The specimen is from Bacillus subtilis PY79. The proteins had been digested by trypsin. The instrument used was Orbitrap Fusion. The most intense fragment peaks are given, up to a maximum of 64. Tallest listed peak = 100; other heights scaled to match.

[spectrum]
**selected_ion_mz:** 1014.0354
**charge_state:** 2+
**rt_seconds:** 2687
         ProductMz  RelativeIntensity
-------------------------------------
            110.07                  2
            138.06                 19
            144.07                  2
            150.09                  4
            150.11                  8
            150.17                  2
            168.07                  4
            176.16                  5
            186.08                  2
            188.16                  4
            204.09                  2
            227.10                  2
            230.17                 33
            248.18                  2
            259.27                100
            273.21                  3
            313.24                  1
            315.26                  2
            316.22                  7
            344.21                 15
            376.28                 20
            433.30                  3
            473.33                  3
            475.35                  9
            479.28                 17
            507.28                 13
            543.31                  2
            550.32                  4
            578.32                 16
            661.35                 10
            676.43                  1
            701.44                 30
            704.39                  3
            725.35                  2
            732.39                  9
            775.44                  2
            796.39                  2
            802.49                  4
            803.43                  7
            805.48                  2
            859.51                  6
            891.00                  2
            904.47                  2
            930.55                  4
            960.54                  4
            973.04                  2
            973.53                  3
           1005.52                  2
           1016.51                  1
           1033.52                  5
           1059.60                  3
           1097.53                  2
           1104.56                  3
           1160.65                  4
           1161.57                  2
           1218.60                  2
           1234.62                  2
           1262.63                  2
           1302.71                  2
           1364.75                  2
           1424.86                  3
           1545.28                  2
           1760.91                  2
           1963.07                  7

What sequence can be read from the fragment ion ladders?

Precursor (2+) at m/z 1014.0354: neutral mass 2026.056 Da.

y series, read from the C-terminus, beginning at water plus a proton (19.018):
y1 376.28: +357.26 = K(+229.16)
y2 475.35: +99.07 = V
y4 701.44: +226.09 = possibly E + P
y5 802.49: +101.05 = T
y6 859.51: +57.02 = G
y7 930.55: +71.04 = A
y8 1059.60: +129.05 = E
y9 1160.65: +101.05 = T
y11 1302.71: +142.06 = maybe A + A
Beyond the last y ion, up to the whole peptide (MH+): 724.35 = a gap, left open

b ladder as read from the N-terminus, with a proton (1.007) as the base:
b1 344.21: +343.20 = N with the terminal +229.16
b2 507.28: +163.07 = Y
b3 578.32: +71.04 = A
b4 725.35: +147.03 = M(+15.99)
b5 796.39: +71.04 = A

From b 796.39, y 1160.65 and the neutral mass: 71.03 = A

Reading, N- to C-terminus: (tmt)-NYAM(ox)AATEAGT[226.09]VK(tmt) (unresolved stretches are given as masses).

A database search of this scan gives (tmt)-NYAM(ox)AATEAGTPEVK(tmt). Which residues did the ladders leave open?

Gap 226.09 -> PE (226.095)
Peptide mass: 2026.045 Da (calculated).

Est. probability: 0.90
Annotation: tag ion = 230.17, a1 = 316.22, b1 = 344.21, y1 = 376.28, y2 = 475.35, a2 = 479.28, b2 = 507.28, a3 = 550.32, b3 = 578.32, b4-CH4SO = 661.35, y4 = 701.44, b4 = 725.35, b5-CH4SO = 732.39, b5 = 796.39, y5 = 802.49, b6-CH4SO = 803.43, y6 = 859.51, y7 = 930.55, p-NH3 2+ = 1005.52, b8-CH4SO = 1033.52, y8 = 1059.60, b9-CH4SO = 1104.56, y9 = 1160.65, b11-CH4SO = 1262.63, y11 = 1302.71